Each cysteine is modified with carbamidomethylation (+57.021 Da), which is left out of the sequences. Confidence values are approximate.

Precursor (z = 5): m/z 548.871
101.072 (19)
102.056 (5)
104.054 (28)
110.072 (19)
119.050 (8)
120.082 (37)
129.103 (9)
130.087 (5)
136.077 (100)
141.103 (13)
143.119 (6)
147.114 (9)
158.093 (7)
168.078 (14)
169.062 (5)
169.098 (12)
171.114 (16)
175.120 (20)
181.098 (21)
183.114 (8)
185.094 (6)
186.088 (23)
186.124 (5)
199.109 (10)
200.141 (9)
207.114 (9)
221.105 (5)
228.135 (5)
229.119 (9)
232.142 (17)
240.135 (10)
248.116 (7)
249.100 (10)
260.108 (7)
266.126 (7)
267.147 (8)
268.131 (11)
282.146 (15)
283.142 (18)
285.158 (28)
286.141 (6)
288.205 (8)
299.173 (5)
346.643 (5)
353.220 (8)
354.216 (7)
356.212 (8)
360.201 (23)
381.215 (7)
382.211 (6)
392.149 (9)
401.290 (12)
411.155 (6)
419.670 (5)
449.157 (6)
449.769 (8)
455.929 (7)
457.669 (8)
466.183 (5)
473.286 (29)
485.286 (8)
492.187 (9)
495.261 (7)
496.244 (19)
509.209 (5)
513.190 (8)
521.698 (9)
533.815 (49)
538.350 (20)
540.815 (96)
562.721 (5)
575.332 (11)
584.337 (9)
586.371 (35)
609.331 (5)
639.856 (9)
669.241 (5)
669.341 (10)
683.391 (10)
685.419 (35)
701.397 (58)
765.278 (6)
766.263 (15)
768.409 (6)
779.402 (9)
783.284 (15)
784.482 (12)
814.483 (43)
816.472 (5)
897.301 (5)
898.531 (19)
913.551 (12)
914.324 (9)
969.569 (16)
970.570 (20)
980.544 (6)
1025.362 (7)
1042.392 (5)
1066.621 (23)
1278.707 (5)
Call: QHQDCNMQVAYPTTPANVFHLLR (0.99)
Modified residues: only the fixed ones | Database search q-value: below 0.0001 | Protein's organism: Candida albicans | Measured neutral mass: 2739.319 Da | Order not fixed by the main ion series: Q1-H2, Q3-D4, V9-Y11, P12-T13
Annotation:
- y1, 175.120
- y2, 288.205
- y3, 401.290
- y4, 538.350
- y5, 685.419
- y6, 784.482
- y7, 898.531
- y7++, 449.769
- y8, 969.569
- y8++, 485.286
- y9, 1066.621
- y9++, 533.815
- y9+++, 356.212
- y10++, 584.337
- y12++, 683.391
- y12+++, 455.929
- b2, 266.126
- b4, 509.209
- b5, 669.241
- b6, 783.284
- b6++, 392.149
- b7, 914.324
- b7++, 457.669
- b8, 1042.392
- b8++, 521.698
- y1-NH3, 158.093
- y10-H2O++, 575.332
- b2-H2O, 248.116
- b2-NH3, 249.100
- b4-NH3, 492.187
- b6-H2O, 765.278
- b6-NH3, 766.263
- b7-NH3, 897.301
- b7-NH3++, 449.157
- b8-NH3, 1025.362
- b8-NH3++, 513.190
- b9-NH3++, 562.721
- a1, 101.072
- int. PA-CO, 141.103
- int. VA-CO, 143.119
- int. PA, 169.098
- int. VA, 171.114
- int. PT-H2O, 181.098
- int. PT, 199.109
- int. QV-CO, 200.141
- int. QV, 228.135
- int. MQ, 260.108
- int. PAN, 283.142
- int. QVA, 299.173
- int. PANV, 382.211
- immonium M, 104.054
- immonium H, 110.072
- immonium F, 120.082
- immonium Y, 136.077
Probable co-eluting peptide: QGVLDLLQGR/2 at m/z 549.82, with b2 186.088, y2 232.142, b3 285.158, y3 360.201, y4 473.286, y5 586.371, y6 701.397, y7 814.483, y8 913.551, y9 970.570

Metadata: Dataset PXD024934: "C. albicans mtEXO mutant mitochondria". The sample comes from Candida albicans. The sample: material: isolated mitochondria; extract: FASP trypsin digest. Proteins were subjected to digestion with trypsin. Tandem mass spectra were obtained on LTQ Orbitrap Elite by means of HCD fragmentation.